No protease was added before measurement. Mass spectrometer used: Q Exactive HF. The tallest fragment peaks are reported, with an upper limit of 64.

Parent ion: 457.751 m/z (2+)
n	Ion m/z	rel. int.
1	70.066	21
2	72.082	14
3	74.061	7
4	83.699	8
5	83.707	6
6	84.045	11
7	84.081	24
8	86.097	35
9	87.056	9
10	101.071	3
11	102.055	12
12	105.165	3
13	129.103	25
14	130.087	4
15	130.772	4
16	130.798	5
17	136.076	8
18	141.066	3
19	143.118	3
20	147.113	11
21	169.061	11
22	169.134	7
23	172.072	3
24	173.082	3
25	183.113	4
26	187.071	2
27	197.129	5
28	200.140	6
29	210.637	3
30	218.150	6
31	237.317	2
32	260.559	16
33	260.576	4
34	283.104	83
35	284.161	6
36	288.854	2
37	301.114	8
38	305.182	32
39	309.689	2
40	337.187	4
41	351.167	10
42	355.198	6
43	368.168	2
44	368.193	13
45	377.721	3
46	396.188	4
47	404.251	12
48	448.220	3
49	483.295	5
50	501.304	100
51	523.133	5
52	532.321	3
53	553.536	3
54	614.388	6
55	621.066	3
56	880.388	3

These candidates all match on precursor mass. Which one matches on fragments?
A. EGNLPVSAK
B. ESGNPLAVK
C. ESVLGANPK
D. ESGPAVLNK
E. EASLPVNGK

Which one? A, EGNLPVSAK.

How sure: confident
Identified fragments: y5 at 501.304 | b3-H2O at 283.104 | immonium L/I at 86.097 | y3 at 305.182 | y1-H2O at 129.103 | immonium K-NH3 at 84.081 | immonium P at 70.066 | immonium V at 72.082 | a1 at 102.055 | y4 at 404.251 | b2-H2O at 169.061 | immonium E-H2O at 84.045 | y1 at 147.113 | immonium N at 87.056 | b3 at 301.114 | int(PV-CO) at 169.134 | y2 at 218.150 | int(PVSA) at 355.198 | y6 at 614.388 | int(PVS) at 284.161 | y2-H2O at 200.140 | int(PV) at 197.129 | y5-H2O at 483.295 | b4-H2O at 396.188 | y1-NH3 at 130.087 | int(GN) at 172.072 | b2 at 187.071